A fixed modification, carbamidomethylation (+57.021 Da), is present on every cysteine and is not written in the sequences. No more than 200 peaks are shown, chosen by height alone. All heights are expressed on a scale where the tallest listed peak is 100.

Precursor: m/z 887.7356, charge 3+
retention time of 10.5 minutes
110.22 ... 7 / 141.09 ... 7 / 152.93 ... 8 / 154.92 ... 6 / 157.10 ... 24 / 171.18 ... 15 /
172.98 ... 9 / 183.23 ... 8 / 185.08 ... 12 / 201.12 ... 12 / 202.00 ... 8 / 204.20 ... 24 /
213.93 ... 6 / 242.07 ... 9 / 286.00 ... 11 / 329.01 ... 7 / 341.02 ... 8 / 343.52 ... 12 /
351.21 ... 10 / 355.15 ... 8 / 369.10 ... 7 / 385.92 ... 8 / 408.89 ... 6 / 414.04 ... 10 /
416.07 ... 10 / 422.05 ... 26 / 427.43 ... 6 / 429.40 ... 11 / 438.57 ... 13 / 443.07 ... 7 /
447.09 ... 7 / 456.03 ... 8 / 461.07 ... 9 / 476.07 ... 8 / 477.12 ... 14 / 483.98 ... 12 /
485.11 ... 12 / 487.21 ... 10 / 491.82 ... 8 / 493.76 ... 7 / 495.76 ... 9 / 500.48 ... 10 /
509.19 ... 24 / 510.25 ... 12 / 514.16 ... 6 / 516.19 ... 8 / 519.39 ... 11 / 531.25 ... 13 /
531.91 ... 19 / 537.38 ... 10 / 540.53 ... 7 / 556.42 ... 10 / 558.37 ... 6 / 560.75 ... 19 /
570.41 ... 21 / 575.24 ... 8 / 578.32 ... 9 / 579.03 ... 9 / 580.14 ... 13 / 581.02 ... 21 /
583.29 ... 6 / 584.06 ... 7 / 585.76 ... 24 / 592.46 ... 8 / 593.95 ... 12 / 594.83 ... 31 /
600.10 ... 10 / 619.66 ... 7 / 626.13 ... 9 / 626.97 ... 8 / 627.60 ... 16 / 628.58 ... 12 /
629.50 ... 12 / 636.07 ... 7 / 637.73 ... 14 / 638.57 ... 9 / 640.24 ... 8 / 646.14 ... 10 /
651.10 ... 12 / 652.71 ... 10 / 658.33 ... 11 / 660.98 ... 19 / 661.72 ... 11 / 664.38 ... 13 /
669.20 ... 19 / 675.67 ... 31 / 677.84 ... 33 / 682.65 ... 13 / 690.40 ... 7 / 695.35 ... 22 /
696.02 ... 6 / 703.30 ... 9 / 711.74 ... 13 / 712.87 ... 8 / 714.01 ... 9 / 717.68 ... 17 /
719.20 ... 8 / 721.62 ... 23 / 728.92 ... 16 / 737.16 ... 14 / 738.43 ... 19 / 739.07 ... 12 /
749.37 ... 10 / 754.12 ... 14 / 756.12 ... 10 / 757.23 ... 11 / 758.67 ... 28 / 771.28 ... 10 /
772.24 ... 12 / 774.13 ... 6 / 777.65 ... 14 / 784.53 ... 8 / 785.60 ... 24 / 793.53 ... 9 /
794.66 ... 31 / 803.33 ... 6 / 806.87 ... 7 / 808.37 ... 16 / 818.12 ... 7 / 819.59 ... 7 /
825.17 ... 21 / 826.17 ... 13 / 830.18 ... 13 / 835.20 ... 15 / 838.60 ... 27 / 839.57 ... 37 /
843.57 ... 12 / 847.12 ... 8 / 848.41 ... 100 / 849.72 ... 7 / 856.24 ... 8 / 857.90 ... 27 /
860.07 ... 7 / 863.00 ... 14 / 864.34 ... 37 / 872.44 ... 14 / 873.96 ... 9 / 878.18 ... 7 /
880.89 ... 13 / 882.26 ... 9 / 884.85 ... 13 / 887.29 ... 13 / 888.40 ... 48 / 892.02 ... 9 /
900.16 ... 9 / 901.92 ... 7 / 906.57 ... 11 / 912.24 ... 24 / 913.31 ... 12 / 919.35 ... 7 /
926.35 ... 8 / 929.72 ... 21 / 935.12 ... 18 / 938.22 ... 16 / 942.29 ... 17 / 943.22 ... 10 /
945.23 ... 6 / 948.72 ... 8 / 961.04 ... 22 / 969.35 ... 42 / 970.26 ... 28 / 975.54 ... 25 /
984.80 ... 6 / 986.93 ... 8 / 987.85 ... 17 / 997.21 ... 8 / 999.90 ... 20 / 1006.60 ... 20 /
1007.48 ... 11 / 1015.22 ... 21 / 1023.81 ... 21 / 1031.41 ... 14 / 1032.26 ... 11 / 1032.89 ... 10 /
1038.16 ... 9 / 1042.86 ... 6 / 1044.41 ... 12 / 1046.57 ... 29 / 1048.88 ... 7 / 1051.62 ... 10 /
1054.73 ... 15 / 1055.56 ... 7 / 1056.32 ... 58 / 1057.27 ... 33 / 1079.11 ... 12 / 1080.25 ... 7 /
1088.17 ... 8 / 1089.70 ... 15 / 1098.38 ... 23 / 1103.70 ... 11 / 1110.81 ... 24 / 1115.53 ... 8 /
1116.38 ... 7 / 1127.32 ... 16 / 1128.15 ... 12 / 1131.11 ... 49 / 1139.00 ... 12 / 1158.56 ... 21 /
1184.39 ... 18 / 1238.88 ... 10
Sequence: LATGSTTSHASTSSTSGASGSSSAASSMGK
Conf.: 99%
Formula: C102H173N33O48S | Explained intensity: 15% | Cleavages seen: 16 of 29 | Protein match: AT07979p2 (lmgB, Q9VLJ5) | Protein positions: 236-265 | Protein's organism: Drosophila melanogaster
Assignments: 185.08: b2+ | 286.00: b3+ | 422.05: y4+ | 509.19: y5+ | 531.25: b6+ | 580.14: y6+ | 651.10: y7+ | 719.20: b8+ | 803.33: b18++ | 825.17: y9+ | 826.17: y9+ 13C | 856.24: b9+ | 912.24: y10+ | 913.31: y10+ 13C | 969.35: y11+ | 970.26: y11+ 13C | 1056.32: y12+ | 1057.27: y12+ 13C | 1115.53: b12+ | 1127.32: y13+ | 1128.15: y13+ 13C | 1184.39: y14+ | 1238.88: y28++

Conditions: The study covers Drosophila melanogaster and Homo sapiens. Conditions of this sample: strain: S2. Digestion: trypsin. Measurements were performed with Orbitrap Fusion as the instrument. Fragment masses are of low resolution, good to about 0.5 m/z.